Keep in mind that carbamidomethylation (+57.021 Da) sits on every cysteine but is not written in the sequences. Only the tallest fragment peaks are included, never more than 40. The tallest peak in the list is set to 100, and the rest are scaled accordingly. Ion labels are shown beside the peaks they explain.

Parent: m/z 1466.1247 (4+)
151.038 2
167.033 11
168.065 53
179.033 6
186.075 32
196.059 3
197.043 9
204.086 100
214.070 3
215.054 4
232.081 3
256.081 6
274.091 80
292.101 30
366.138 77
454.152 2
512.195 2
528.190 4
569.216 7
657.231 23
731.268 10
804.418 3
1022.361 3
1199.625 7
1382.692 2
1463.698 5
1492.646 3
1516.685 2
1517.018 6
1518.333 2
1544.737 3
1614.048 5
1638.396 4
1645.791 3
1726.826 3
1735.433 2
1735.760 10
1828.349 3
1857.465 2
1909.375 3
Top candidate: none found
Neutral mass: 5860.470 Da

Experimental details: The protein sample was treated with trypsin for digestion. Ions fragmented via HCD.